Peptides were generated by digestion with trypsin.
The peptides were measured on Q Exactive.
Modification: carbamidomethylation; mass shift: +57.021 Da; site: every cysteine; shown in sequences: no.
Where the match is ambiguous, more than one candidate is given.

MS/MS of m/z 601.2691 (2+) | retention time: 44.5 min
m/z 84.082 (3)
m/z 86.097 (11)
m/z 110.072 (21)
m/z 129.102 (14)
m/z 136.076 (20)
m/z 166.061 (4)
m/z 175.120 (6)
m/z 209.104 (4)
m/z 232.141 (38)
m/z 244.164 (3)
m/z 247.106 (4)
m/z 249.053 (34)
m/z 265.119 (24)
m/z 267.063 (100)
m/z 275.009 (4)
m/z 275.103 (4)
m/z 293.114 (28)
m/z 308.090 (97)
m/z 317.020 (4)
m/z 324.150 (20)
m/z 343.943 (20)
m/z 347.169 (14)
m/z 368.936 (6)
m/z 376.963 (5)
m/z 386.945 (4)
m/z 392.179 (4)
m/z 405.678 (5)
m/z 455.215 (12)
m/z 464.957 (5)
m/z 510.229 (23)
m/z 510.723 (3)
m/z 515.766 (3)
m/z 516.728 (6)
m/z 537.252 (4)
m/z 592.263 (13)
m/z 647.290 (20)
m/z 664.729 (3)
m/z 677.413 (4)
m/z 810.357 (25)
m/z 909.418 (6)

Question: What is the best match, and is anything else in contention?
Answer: EYVYHYN[Deamidated]GR (high)

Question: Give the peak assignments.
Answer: y2 (232.141), b2 (293.114), y6 (810.357), a2 (265.119), y4 (510.229), immonium H (110.072), immonium Y (136.076), y5 (647.290), y5^2 (324.150), y3 (347.169), parent-H2O^2 (592.263), y7^2 (455.215), y7 (909.418), y1 (175.120), y6^2 (405.678), b3 (392.179), b2-H2O (275.103), y4-NH3^2 (247.106)

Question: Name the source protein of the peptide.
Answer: Hemelipoglycoprotein, putative (IscW_ISCW012423, B7QGE2, Ixodes scapularis), residues 18 to 26.